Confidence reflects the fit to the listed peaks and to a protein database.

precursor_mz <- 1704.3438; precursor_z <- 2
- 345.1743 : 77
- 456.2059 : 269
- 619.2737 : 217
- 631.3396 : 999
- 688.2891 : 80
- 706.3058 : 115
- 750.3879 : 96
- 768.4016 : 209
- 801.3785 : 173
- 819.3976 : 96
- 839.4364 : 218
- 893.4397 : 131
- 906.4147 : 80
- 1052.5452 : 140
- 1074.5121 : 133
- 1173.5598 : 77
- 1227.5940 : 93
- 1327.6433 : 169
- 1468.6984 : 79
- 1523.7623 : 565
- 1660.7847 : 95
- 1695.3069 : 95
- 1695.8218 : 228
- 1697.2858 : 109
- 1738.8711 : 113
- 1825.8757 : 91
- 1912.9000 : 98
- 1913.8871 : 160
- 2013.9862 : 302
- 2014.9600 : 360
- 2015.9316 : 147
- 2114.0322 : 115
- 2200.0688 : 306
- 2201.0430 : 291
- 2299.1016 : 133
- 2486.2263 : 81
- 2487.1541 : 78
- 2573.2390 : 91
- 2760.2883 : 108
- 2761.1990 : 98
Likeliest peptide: QSSGLYSLSSVVSVTSSSQPVTC[+71.0371]NVAHPATNTK (tentative, 40%)
Precursor neutral mass: 3406.673 Da
Peak assignments: y6 = 631.3396, y14 = 1523.7623, y21 = 2200.0688, y19 = 2013.9862, b5-17 = 456.2059, p-17^2 = 1695.8218, y8 = 839.4364, b6-17 = 619.2737, y7 = 768.4016, y12 = 1327.6433, y18 iso1 = 1913.8871, y10 = 1052.5452, y22 = 2299.1016, b7-17 = 706.3058, y16 = 1738.8711, b27-17 = 2760.2883, y18 = 1912.9000, y7-18 = 750.3879, b8-17 = 819.3976, p-18^2 = 1695.3069, y17 = 1825.8757, b9-17 = 906.4147, y3-17 = 345.1743

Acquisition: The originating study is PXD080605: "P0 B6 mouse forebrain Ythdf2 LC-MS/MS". The sample was taken from Mus musculus. The study identifies proteins that interact with the m6A reader Ythdf2 in newborn (P0) mouse forebrain, and asks how m6A loss changes these interactions. Forebrain lysates from Mettl14 Nestin-Cre conditional knockout and wild-type mice were immunoprecipitated with an anti-Ythdf2 antibody or with control IgG, and the bound proteins were analysed by LC-MS/MS. Forebrain lysate co-immunoprecipitated with Ythdf2 antibody or IgG on Protein A/G Dynabeads; SDS-PAGE, in-gel reduction, alkylation and trypsin/Lys-C digestion; C18 cleanup; nanoLC (PepMap C18, 50 cm) on a Q Exactive Plus. Sample details: strain: C57BL/6; material: forebrain; time: postnatal day 0; genotype: Mettl14 conditional knockout (Nestin-Cre); treatment: Ythdf2 antibody pull-down; extract: co-immunoprecipitation, in-gel digest. Proteolytic enzyme: trypsin. Run on Q Exactive Plus, fragmented with HCD.